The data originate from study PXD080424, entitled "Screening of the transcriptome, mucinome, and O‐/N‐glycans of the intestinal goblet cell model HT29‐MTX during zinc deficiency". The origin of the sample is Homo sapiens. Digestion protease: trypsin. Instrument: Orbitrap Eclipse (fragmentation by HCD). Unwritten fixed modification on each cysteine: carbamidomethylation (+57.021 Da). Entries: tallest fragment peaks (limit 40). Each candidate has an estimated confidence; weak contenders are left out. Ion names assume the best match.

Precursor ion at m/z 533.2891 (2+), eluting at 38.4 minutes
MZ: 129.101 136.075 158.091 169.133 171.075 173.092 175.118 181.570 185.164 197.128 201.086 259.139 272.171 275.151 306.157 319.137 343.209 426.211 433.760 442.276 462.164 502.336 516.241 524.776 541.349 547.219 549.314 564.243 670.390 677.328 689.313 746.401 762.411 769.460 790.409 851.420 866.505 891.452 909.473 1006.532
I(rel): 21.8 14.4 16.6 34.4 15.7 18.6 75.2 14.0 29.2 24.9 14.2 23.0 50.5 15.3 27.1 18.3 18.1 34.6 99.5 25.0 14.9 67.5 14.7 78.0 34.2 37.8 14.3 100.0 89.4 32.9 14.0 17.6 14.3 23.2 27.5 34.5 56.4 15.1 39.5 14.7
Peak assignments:
* 136.075 = imm Y
* 158.091 = y1-NH3+
* 175.118 = y1+
* 259.139 = y2-NH3+
* 502.336 = y4+
* 524.776 = parent-NH3++
* 547.219 = b4-NH3+
* 564.243 = b4+
* 677.328 = b5+
* 746.401 = y6+
* 762.411 = a6+
* 790.409 = b6+
* 891.452 = b7+
* 909.473 = y7+
Rank 1: RYEDLLTR (confidence 99%)
Mods: none
Elemental formula: C46H76N14O15
Error: +2.1 ppm
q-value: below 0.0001